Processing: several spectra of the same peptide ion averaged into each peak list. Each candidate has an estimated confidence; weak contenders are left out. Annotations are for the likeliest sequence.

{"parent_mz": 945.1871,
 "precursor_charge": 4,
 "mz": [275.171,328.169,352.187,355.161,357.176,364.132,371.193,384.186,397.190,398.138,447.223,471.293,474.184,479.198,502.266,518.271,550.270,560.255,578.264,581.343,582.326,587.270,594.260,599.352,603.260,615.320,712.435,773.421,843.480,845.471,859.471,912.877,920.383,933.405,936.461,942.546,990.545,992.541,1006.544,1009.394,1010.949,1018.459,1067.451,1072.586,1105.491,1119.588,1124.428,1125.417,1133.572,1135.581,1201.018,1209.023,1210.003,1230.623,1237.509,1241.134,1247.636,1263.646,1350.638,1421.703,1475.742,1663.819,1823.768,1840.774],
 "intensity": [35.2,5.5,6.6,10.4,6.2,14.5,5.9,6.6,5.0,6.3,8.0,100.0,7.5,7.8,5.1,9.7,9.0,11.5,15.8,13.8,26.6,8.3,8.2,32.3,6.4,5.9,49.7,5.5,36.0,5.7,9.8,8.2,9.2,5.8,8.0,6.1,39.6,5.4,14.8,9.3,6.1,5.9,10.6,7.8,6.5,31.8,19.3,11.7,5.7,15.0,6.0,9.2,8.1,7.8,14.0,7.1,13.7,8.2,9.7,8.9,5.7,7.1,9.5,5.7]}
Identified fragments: y3+ +GAK at 275.171 | y5+ +PV at 471.293 | y6+ +Q at 599.352 | y7+ +I at 712.435 | y8+ +M at 843.480 | y9+ +F at 990.545 | y10+ +E at 1119.588 | y11+ +Q at 1247.636 | b4+ at 479.198 | b5+ +V at 578.264 | y6-NH3+ at 582.326 | y11-NH3+ at 1230.623 | y11-H2O++ at 615.320 | b3-H2O+ at 364.132 | b5-H2O+ at 560.255 | a5+ at 550.270 | internal-MPV at 328.169 | internal-DIQ at 357.176 | internal-IQE at 371.193 | internal-PM(+15.99)MNI at 603.260
Leading candidate: YSMPVPM(+15.99)MNIIN(+0.98)GGEHADN(+0.98)NVDIQEFMIQPVGAK (very low); else YSMPVPM(+15.99)MNIIN(+0.98)GGEHADNN(+0.98)VDIQEFMIQPVGAK (very low); else YSMPVPM(+15.99)MN(+0.98)IIN(+0.98)GGEHADNNVDIQEFMIQPVGAK (very low); else YSMPVPMM(+15.99)NIINGGEHADN(+0.98)N(+0.98)VDIQEFMIQPVGAK (very low)

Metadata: The sample originates from Escherichia coli. Fragmentation by HCD.